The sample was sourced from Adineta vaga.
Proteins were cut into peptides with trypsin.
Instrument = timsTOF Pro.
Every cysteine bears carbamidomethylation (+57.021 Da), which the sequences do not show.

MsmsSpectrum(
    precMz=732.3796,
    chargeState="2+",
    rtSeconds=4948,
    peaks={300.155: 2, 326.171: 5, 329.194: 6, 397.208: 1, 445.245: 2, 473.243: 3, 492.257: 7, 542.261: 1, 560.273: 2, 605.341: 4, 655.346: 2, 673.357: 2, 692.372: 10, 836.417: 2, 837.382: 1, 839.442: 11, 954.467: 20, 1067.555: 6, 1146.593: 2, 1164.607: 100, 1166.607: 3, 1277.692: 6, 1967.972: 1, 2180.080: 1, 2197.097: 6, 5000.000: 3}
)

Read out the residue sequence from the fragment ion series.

Neutral precursor mass: 1462.745 Da, from m/z 732.3796 at charge 2+.

y series, reading in from the C-terminus, initial value water plus a proton (19.018):
y ion 329.194: +310.176 = residues left unassigned
y ion 492.257: +163.063 = Y
y ion 605.341: +113.084 = L/I
y ion 692.372: +87.031 = S
y ion 839.442: +147.070 = F
y ion 954.467: +115.025 = D
y ion 1067.555: +113.088 = L/I
y ion 1164.607: +97.052 = P
y ion 1277.692: +113.085 = L/I
Remaining mass between the last y ion and MH+: 186.06 = a gap that could be W, or A + D, or E + G

Take a proton (1.007) as the start and read the b series from the N-terminus:
b ion 300.155: +299.148 = a gap that could be L/I + W
b ion 397.208: +97.053 = P

These steps get as far as <gap 186.06>LPLDFSLY<gap 310.176>, leaving the gaps open. L is written for L/I.

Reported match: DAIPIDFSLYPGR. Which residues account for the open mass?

- DA: calculated 186.064, observed 186.06
- PGR: calculated 310.175, observed 310.176
The peptide's calculated mass is 1462.746 Da.

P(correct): 0.99
Fragment matches: b3+ (300.155), int(PID) (326.171), y3+ (329.194), b4+ (397.208), int(PIDF) (473.243), y4+ (492.257), int(PIDFS) (560.273), y5+ (605.341), int(PIDFSL) (673.357), y6+ (692.372), y7+ (839.442), y8+ (954.467), y9+ (1067.555), y10-H2O+ (1146.593), y10+ (1164.607), y11+ (1277.692)